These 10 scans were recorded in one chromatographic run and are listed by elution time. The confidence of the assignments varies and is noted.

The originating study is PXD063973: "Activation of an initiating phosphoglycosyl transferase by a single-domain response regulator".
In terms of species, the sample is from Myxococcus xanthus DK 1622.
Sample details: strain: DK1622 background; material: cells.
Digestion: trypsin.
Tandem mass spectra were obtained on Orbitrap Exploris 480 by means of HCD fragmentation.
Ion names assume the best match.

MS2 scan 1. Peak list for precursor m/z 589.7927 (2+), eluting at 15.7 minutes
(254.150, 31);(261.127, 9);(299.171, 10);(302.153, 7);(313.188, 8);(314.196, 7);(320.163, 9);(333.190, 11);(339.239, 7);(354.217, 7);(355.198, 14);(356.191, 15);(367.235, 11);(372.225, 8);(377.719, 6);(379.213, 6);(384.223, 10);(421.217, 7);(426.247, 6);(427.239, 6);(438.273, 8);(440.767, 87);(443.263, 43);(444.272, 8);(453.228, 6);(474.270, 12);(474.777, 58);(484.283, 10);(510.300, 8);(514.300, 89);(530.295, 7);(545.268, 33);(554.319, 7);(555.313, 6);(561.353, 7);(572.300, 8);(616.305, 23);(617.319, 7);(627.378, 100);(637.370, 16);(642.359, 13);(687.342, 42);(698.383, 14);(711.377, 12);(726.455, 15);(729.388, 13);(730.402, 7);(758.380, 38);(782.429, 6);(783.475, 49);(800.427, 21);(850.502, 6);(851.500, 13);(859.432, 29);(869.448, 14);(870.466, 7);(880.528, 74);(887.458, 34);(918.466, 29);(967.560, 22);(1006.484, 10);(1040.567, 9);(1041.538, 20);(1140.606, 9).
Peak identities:
302.153	b3-H2O
320.163	b3
333.190	y3
421.217	y9-H2O²⁺
545.268	y5
616.305	y6
687.342	y7
758.380	y8
859.432	y9
1006.484	y10
First choice: TAFTAAAPDASR
Match confidence: almost certain
Other contenders: nothing close
Share of listed intensity explained: 17%; Measured neutral mass: 1177.571 Da
Likely also present: SKAGVAQSASPGVLAAQPK [z=3] - y3 372.225, b5 443.263, b6 514.300, b7 642.359, y7 726.455, b8 729.388, y8 783.475, b9 800.427, y9 880.528, b10 887.458, y10 967.560, b12 1041.538, b13 1140.606

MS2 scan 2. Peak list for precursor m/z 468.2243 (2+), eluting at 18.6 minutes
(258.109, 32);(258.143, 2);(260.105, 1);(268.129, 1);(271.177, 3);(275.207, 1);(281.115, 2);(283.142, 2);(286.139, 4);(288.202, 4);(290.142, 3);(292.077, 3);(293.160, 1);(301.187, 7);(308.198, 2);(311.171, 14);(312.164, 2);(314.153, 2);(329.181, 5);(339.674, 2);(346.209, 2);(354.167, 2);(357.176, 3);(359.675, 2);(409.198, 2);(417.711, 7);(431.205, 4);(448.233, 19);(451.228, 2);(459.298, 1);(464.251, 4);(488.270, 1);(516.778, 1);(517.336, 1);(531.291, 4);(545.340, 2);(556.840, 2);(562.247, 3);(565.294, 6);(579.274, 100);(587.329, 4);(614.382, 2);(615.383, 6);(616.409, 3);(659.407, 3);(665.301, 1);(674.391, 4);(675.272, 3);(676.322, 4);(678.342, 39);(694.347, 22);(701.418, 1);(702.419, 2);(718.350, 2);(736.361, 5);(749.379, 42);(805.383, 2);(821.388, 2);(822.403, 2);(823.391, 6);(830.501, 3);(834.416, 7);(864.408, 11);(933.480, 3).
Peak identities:
258.109	b3
271.177	y2-NH3
286.139	int(DAV)
288.202	y2
290.142	y4²⁺
292.077	int(MC(cam))
329.181	a4
339.674	y5²⁺
357.176	b4
431.205	y3-NH3
448.233	y3
562.247	y4-NH3
579.274	y4
678.342	y5
749.379	y6
864.408	y7
First choice: ADAVMC(cam)LR
Match confidence: almost certain
Other contenders: nothing close
Share of listed intensity explained: 63%; Measured neutral mass: 934.434 Da

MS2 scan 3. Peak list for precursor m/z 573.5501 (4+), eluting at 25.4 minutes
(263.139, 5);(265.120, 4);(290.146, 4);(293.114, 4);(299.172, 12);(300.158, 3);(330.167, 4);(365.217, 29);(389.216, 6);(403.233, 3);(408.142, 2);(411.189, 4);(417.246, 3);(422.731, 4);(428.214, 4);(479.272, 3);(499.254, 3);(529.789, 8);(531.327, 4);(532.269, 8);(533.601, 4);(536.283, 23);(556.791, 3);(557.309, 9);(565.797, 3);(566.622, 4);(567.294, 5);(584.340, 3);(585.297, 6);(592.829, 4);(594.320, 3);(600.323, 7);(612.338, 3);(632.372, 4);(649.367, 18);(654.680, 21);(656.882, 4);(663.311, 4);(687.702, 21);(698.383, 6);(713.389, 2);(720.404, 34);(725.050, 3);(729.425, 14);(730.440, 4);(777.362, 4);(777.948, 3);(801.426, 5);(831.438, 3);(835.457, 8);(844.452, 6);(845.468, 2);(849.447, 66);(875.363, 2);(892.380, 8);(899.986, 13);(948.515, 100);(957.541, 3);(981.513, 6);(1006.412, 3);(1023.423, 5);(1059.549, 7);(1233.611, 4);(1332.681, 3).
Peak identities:
330.167	b3
365.217	y6²⁺
403.233	y3
408.142	int(YED)
422.731	y7²⁺
479.272	y8²⁺
531.327	y4
557.309	y10²⁺
592.829	y11²⁺
600.323	y16³⁺
632.372	y5
654.680	y17³⁺
656.882	y12²⁺
687.702	y18³⁺
729.425	y6
777.948	y14²⁺
835.457	y15²⁺
844.452	y7
899.986	y16²⁺
957.541	y8
981.513	y17²⁺
First choice: TEVYEDLEKAGVIDPTKVER
Match confidence: almost certain
Other contenders: nothing close
Share of listed intensity explained: 30%; Measured neutral mass: 2290.171 Da
Likely also present: AQVEALFVDR [z=2] - y2 290.146, b3 299.172, y3 389.216, b4 428.214, b5 499.254, y4 536.283, b6 612.338, y5 649.367, y6 720.404, y7 849.447, y8 948.515

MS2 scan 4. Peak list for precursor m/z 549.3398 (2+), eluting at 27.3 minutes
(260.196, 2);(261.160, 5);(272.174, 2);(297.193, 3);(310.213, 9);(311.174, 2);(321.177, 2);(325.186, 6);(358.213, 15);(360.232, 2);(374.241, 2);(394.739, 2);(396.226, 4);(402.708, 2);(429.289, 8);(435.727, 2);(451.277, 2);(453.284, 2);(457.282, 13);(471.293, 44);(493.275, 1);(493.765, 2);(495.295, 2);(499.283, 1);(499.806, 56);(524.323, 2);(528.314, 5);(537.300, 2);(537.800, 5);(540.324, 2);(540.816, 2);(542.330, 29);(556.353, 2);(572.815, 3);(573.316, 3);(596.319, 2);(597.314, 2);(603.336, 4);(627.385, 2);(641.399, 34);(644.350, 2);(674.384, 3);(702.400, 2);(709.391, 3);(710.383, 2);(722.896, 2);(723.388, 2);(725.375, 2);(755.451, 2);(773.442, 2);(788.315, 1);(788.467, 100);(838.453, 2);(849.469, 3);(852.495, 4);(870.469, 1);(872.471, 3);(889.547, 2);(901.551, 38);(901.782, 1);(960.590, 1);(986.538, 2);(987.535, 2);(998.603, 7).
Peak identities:
261.160	int(IF)
310.213	b3
325.186	int(VAPG)
358.213	int(PIF)
374.241	y4
394.739	y8²⁺
429.289	a4
451.277	y9²⁺
457.282	b4
471.293	y5
499.806	y10²⁺
542.330	y6
556.353	b5
627.385	b6
641.399	y7
788.467	y8
852.495	b9
901.551	y9
998.603	y10
First choice: VPIFVAPGAVK
Match confidence: almost certain
Other contenders: nothing close
Share of listed intensity explained: 79%; Measured neutral mass: 1096.665 Da

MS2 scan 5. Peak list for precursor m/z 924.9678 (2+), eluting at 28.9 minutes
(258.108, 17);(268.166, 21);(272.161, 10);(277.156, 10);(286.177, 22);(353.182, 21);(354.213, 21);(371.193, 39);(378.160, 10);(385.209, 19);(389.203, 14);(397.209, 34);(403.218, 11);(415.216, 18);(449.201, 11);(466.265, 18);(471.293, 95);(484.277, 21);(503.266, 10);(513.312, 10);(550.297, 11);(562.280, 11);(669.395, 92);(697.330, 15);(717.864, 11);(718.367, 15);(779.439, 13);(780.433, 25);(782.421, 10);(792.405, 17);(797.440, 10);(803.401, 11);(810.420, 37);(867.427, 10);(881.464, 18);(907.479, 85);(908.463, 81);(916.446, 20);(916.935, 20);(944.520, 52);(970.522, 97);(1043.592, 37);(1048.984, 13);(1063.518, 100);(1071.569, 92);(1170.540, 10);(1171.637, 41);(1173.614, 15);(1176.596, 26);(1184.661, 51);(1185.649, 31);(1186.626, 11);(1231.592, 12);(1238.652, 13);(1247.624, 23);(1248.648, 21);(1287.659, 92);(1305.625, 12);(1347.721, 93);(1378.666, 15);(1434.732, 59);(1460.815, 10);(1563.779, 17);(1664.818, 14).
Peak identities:
272.161	b3
803.401	y8
916.446	precursor-NH3²⁺
1063.518	y10
1176.596	y11
1247.624	y12
1378.666	y13
First choice: TGLAQMALPYAQDAGVSR
Match confidence: highly likely
Other contenders: nothing close
Share of listed intensity explained: 11%; Measured neutral mass: 1847.921 Da
Likely also present: VSTTIYITPEQNELLK [z=2] - b4 389.203, y8 970.522, y9 1071.569, y11 1347.721

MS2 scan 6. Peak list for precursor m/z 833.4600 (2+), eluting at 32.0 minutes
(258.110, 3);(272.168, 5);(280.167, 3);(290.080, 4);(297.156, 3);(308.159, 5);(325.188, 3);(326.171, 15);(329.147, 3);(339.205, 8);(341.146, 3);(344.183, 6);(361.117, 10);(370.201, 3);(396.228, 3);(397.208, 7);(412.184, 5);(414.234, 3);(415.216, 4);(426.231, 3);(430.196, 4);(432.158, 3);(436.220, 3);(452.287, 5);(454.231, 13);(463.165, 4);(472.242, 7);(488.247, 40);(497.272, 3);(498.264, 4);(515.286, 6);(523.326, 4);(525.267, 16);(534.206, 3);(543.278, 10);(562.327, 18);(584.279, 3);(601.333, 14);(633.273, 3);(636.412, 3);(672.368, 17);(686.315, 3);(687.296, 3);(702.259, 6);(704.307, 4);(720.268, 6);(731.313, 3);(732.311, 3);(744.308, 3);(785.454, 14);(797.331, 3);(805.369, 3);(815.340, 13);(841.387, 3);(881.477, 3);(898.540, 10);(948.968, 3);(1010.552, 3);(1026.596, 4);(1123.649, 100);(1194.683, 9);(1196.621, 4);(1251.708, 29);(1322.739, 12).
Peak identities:
297.156	int(APQ)
326.171	b3-H2O
339.205	int(PQL)
344.183	b3
397.208	b4-H2O
415.216	b4
452.287	int(PQLL)
454.231	b5-H2O
472.242	b5
488.247	y4
515.286	a6
523.326	int(PQLLA)
525.267	b6-H2O
543.278	b6
562.327	y10²⁺
601.333	y5
636.412	int(PQLLAL)
672.368	y6
785.454	y7
881.477	b9
898.540	y8
1026.596	y9
1123.649	y10
1194.683	y11
1251.708	y12
1322.739	y13
First choice: ETLAGAPQLLALPTDR
Match confidence: almost certain
Other contenders: nothing close
Share of listed intensity explained: 72%; Measured neutral mass: 1664.905 Da

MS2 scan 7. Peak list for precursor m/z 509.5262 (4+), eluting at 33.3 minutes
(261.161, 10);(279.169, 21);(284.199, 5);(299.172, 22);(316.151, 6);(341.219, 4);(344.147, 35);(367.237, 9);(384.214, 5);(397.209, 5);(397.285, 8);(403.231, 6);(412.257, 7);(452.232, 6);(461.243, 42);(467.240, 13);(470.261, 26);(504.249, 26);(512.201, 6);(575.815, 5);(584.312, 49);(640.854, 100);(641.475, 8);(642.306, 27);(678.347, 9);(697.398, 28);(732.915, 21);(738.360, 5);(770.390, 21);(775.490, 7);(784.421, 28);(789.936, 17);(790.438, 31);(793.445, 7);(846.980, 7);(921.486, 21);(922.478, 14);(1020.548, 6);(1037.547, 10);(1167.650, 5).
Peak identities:
261.161	int(LF)
299.172	int(LNA)
316.151	a3
341.219	int(LLN)
344.147	b3
412.257	int(LLNA)
461.243	y8²⁺
470.261	y4
584.312	y10²⁺
640.854	y11²⁺
642.306	b6
697.398	y12²⁺
732.915	y13²⁺
784.421	y7
789.936	y14²⁺
790.438	y14²⁺ 13C
921.486	y8
1020.548	y9
First choice: DDLLNALLFVHGKEPEPK
Match confidence: almost certain
Other contenders: nothing close
Share of listed intensity explained: 70%; Measured neutral mass: 2034.076 Da

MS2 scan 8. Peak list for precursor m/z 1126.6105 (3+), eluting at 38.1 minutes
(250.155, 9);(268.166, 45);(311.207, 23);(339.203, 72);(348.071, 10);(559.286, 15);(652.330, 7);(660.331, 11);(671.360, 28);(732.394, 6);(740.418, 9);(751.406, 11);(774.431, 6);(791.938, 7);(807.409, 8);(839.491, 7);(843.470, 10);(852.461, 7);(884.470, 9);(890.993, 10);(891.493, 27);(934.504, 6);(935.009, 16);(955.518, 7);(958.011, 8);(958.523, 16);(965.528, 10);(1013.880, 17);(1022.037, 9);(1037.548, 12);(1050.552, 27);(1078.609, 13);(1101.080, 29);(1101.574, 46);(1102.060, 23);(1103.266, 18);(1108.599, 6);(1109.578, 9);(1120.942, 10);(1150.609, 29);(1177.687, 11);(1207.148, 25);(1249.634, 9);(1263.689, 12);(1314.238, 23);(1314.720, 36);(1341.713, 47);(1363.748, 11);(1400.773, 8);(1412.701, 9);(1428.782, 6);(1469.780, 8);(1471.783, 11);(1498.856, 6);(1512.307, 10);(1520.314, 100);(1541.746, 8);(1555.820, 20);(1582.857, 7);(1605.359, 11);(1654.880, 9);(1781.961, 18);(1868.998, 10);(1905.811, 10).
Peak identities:
250.155	b3-H2O
268.166	b3
311.207	a4
339.203	b4
652.330	b7
671.360	y14²⁺
751.406	b8
791.938	y16²⁺
843.470	y9
884.470	y18²⁺
958.011	y19²⁺
965.528	b10
1022.037	y21²⁺
1050.552	y22²⁺
1078.609	b11
1101.080	y23²⁺
1101.574	y23²⁺ 13C
1120.942	precursor-NH3³⁺
1150.609	y24²⁺
1177.687	b12
1207.148	y25²⁺
1263.689	y26²⁺
1341.713	y14
1363.748	y28²⁺
1469.780	y15
1471.783	y30²⁺
1520.314	y31²⁺
1555.820	y32²⁺
1582.857	y16
1605.359	y33²⁺
First choice: APVAPSEVTLLVTGGAFGQLQPSEGKGGAAELLGR
Match confidence: almost certain
Other contenders: nothing close
Share of listed intensity explained: 62%; Measured neutral mass: 3376.810 Da

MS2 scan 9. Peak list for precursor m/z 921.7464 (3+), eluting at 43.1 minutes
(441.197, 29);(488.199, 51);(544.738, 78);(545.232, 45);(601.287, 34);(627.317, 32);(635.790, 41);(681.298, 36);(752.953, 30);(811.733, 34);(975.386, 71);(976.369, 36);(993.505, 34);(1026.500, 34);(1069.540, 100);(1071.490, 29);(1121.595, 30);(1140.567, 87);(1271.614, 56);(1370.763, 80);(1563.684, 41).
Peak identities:
627.317	y5
975.386	b8
1069.540	y10
1140.567	y11
1271.614	y12
First choice: QQM(ox)NEEAQLLC(cam)MMAGANSLFFGEK
Match confidence: about even
Other contenders: nothing close
Measured neutral mass: 2762.217 Da

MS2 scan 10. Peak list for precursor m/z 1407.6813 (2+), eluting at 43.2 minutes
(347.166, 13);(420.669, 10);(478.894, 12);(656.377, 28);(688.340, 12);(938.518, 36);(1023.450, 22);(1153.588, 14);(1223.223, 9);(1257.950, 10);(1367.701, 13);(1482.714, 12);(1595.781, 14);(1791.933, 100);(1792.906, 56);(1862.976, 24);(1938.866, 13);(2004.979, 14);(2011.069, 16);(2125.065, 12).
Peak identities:
347.166	y3
656.377	y6
938.518	y9
1023.450	b9
1153.588	y11
1367.701	y13
1482.714	y14
1595.781	y15
1791.933	y17
1862.976	y18
2125.065	y20
First choice: ALGFDWDFAPVLDVDTNPANPVIGDR
Match confidence: highly likely
Other contenders: nothing close
Share of listed intensity explained: 66%; Measured neutral mass: 2813.348 Da